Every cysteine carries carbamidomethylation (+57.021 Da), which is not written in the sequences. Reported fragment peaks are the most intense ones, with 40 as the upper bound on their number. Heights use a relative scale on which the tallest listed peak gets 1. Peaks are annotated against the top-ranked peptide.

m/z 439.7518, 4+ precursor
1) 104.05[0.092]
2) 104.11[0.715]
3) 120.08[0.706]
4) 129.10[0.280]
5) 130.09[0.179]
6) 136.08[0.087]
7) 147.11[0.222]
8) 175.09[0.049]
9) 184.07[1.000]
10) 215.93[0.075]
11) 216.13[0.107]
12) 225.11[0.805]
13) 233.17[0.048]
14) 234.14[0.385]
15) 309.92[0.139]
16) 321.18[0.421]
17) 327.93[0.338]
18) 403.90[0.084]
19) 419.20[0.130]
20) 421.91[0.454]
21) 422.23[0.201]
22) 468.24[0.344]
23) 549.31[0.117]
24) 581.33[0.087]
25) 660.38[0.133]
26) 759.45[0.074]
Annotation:
* 147.11 = y(1) +K
* 234.14 = y(2) +S
* 321.18 = y(3) +S
* 468.24 = y(4) +F
* 581.33 = y(5) +L
* 419.20 = b(3) +FRD
* 660.38 = b(5) +IK
* 759.45 = b(6) +V
* 129.10 = y(1)-H2O
* 130.09 = y(1)-NH3
* 216.13 = y(2)-H2O
* 104.05 = immonium M
* 120.08 = immonium F
First choice: FRDIKVMATLLFSSK - 99%
Mods: none | Elemental formula: C81H134N20O21S | Calculated mass: 1754.9753 Da | Cleavages seen: 8 of 14 | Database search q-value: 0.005 | Neutral mass: 1754.978 Da | Stretches of unproven order: F1-D3, I4-K5, M7-L10

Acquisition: Species sampled: Rattus norvegicus. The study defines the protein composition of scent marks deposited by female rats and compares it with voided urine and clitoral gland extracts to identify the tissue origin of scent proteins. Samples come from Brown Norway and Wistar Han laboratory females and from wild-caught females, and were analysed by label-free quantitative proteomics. Sample details: method: nanoLC-MS/MS, data-dependent acquisition, label-free. Cleaved with trypsin.